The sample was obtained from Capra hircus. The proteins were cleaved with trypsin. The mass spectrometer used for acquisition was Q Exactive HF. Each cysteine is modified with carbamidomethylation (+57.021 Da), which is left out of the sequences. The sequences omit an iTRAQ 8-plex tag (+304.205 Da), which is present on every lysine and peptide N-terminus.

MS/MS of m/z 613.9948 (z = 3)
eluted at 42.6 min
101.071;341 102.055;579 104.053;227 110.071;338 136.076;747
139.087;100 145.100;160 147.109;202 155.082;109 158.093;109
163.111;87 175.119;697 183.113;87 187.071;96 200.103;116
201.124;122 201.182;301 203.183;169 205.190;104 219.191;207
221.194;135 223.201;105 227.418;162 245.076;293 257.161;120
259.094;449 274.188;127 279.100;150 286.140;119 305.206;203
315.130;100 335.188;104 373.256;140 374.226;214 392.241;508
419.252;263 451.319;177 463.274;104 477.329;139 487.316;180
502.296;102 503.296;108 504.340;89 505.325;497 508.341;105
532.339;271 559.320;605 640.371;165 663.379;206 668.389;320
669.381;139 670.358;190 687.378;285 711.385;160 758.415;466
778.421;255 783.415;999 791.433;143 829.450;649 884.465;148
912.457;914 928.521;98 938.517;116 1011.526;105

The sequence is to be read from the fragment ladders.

The precursor appears at m/z 613.9948 with charge 3+; its neutral mass is 1838.963 Da.

Starting from water plus a proton (19.018), the y series reads from the C-terminus:
y1 175.119: +156.101 = R
y2 274.188: +99.069 = V
y3 373.256: +99.068 = V
y4 502.296: +129.040 = E
y5 559.320: +57.024 = G
y6 687.378: +128.058 = Q
y7 758.415: +71.037 = A
y8 829.450: +71.035 = A
y9 928.521: +99.071 = V
Last y -> MH+ (whole peptide): 911.45 = a gap, left open

From the N-terminus, the b series, with one proton (1.007) as its origin:
b1 392.241: +391.234 = S with the terminal +304.21
b2 505.325: +113.084 = L/I
b3 668.389: +163.064 = Y
b4 783.415: +115.026 = D
b5 912.457: +129.042 = E
b6 1011.526: +99.069 = V

The peptide that matches is SLYDEVAAQGEVVR, with a calculated mass of 1838.968 Da. The steps do not tell L from I, so the letters chosen there are not shown by the ladders.

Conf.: 99%
Ion assignments:
y1: 175.119
y2: 274.188
y3: 373.256
y4: 502.296
y5: 559.320
y6: 687.378
y7: 758.415
y8: 829.450
y9: 928.521
b1: 392.241
b2: 505.325
b3: 668.389
b4: 783.415
b5: 912.457
b6: 1011.526
y1-NH3: 158.093
y2-NH3: 257.161
y6-NH3: 670.358
y6-H2O++: 335.188
b2-H2O: 487.316
a2: 477.329
a5: 884.465
GE internal: 187.071
AQ internal: 200.103
DE internal: 245.076
GEV internal: 286.140
QGE internal: 315.130
imm Q: 101.071
imm E: 102.055
imm Y: 136.076
Looks chimeric with: NLMQLNLAHNTLR, charge 3, m/z 614.68; its peaks: y4 503.296, b2 532.339, b3 663.379, y6 711.385, b4 791.433, y8 938.517